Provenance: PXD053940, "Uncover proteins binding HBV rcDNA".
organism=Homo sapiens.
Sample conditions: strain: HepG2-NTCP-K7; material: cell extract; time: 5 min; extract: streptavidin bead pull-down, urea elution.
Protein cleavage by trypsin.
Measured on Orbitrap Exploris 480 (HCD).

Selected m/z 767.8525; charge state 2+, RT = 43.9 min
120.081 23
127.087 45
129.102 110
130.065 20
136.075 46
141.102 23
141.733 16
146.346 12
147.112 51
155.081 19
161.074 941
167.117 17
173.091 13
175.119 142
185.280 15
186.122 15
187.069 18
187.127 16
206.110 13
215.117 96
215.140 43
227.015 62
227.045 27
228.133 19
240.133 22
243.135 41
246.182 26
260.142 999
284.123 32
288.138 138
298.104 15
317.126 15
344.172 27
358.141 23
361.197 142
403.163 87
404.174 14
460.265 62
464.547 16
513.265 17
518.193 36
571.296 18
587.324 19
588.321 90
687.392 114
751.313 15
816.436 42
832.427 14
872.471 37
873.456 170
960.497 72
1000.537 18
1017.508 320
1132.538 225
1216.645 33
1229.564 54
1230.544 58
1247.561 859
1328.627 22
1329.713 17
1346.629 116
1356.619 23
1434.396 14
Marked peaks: 260.14 a(2) | 161.07 a(1) | 1247.56 y(11) | 1017.51 y(9) | 1132.54 y(10) | 873.46 y(7) | 175.12 y(1) | 361.20 y(2) | 288.14 b(2) | 1346.63 y(12) | 687.39 y(5) | 588.32 y(4) | 403.16 b(3) | 460.27 y(3) | 1230.54 y(11)-NH3 | 816.44 y(6) | 518.19 b(4) | 344.17 y(2)-NH3 | 1328.63 y(12)-H2O | 228.13 VQ internal | 571.30 y(4)-NH3 | 187.07 GE internal
Putative peptide: (cam)-MVDDGSGEVQVWR, 0.80; or M(cam)VDDGSGEVQVWR, 0.10
The doubt is over which residue is modified.
Taxon: Homo sapiens
Precursor neutral mass: 1533.690 Da